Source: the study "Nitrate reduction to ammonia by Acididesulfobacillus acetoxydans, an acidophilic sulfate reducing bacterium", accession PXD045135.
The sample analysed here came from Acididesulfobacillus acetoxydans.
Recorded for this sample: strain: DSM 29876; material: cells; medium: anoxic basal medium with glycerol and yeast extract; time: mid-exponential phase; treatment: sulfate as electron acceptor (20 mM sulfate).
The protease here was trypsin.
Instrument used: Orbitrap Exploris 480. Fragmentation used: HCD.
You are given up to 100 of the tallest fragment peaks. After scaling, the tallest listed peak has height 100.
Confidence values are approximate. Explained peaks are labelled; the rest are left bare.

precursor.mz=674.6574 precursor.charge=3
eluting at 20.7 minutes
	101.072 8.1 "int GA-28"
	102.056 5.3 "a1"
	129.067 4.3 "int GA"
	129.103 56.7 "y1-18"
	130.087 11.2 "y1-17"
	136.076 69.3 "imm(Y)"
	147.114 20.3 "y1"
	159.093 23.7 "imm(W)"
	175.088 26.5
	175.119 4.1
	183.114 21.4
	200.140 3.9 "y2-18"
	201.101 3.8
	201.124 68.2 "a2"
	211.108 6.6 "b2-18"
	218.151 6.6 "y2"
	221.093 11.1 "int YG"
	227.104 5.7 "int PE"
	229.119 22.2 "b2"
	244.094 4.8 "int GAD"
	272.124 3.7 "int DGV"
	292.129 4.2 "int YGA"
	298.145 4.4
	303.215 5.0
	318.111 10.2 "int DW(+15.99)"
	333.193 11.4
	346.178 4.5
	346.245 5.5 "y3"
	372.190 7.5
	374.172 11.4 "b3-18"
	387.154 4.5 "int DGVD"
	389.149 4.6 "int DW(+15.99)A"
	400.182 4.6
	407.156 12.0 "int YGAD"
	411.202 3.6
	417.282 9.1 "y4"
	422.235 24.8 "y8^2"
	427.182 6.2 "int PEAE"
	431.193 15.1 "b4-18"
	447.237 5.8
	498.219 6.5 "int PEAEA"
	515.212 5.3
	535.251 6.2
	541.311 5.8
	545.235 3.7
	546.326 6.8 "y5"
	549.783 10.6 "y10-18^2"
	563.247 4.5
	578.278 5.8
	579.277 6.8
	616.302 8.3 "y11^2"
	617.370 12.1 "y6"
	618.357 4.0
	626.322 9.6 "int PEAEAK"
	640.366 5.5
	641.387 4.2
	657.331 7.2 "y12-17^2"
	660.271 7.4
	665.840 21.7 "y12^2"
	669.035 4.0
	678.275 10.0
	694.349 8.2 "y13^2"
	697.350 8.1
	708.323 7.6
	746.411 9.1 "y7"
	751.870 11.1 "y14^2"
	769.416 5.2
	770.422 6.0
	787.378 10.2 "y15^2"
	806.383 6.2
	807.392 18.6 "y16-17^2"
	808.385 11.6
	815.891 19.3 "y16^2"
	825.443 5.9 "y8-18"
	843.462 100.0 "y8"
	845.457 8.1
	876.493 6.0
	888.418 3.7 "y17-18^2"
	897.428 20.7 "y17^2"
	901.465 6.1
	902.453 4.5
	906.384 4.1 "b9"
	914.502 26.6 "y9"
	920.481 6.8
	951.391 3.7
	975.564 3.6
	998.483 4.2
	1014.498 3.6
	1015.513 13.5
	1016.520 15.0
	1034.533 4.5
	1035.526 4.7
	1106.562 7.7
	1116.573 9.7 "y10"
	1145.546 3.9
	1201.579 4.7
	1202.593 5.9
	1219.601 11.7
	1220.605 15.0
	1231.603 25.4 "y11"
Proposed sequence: EVYGADGVDW(+15.99)APEAEAKAK (90%)
Mods: oxidation on W10; Molecular formula: C89H132N22O32; Calculated monoisotopic mass: 2020.9378 Da; Backbone bonds with an ion: 17 of 18; Protein: Formate--tetrahydrofolate ligase (fhs, A0A8S0VVP6); Taxon: Acididesulfobacillus acetoxydans; Precursor neutral mass: 2020.950 Da